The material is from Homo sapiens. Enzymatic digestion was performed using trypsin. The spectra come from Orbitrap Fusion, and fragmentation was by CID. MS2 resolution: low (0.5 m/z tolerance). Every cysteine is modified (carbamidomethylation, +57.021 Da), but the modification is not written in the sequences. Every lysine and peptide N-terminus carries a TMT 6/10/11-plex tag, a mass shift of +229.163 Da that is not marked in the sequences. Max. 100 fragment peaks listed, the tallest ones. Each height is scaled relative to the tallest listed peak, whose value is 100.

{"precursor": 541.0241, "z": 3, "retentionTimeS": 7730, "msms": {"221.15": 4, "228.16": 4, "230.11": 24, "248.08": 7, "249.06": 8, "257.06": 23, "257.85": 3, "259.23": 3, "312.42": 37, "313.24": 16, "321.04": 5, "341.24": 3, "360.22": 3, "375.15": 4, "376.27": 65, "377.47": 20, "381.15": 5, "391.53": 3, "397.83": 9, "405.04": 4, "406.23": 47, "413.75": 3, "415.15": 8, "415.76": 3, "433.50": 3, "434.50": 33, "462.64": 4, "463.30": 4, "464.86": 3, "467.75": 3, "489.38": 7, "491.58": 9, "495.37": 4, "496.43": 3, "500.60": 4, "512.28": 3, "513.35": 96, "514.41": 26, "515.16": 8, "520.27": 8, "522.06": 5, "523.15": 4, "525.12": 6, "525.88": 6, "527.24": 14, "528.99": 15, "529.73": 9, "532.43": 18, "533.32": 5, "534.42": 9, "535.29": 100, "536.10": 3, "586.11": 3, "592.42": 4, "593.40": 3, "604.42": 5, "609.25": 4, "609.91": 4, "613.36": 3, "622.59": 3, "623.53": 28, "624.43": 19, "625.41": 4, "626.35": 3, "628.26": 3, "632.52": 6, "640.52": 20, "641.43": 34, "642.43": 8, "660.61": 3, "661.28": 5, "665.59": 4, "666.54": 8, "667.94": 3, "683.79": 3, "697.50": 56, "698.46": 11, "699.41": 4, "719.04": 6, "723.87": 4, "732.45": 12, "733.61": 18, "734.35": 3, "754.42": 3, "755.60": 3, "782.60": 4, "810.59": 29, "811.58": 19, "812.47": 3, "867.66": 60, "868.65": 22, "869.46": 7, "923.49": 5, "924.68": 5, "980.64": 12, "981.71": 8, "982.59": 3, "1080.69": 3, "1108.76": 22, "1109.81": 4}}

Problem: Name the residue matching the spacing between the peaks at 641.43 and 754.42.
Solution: Between the peaks lies a gap of 112.99, matching leucine or isoleucine (L/I), for which the residue mass is 113.08.

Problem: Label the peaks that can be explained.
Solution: 376.27 y1, 513.35 y2, 641.43 y3, 754.42 y4, 491.58 y7^2, 604.42 y9^2, 640.52 b4, 697.50 b5, 810.59 b6, 867.66 b7, 434.50 b7^2, 980.64 b8, 1108.76 b9, 623.53 b10^2, 495.37 y2-18, 406.23 y5^2 or b6^2, 535.29 prec-18^3, 514.41 y2+i, 642.43 y3+i, 698.46 b5+i, 868.65 b7+i, 1109.81 b9+i

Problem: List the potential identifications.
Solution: ALLLGIGLQHK - 0.99

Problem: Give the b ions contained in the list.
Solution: b4, b5, b6, b7, b8, b9 and b10.

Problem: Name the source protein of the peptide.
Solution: RNA cytidine acetyltransferase (NAT10, Q9H0A0), residues 865 to 875.